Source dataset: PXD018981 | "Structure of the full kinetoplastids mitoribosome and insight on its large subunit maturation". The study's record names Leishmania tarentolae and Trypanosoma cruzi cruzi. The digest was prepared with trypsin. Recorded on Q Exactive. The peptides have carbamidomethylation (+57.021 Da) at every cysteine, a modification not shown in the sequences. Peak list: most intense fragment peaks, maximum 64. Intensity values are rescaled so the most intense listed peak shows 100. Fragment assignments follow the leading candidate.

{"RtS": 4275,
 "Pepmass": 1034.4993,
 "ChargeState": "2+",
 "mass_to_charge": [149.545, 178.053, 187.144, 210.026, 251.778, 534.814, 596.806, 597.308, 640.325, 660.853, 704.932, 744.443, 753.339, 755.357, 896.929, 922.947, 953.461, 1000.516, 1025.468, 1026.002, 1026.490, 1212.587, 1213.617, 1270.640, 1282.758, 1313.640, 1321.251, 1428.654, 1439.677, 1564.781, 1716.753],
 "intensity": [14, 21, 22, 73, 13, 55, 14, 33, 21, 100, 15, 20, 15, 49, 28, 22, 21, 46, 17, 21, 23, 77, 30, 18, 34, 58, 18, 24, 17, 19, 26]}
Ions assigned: 1212.587 y11, 1313.640 y12, 755.357 b7, 1000.516 y9, 896.929 b16(2+), 1428.654 y13, 953.461 b9, 1026.002 prec-NH3(2+), 640.325 b6
Best match: [-17.0265]-QIKGTEDTPDNRPQTQISG
Estimated confidence: highly likely, 90%
Precursor mass error: -1.4 ppm
Intensity explained: 36%
Bonds covered: 6 of 18
Measured neutral mass: 2066.984 Da
Stretches of unproven order: Q1-E6, N11-Q16, I17-G19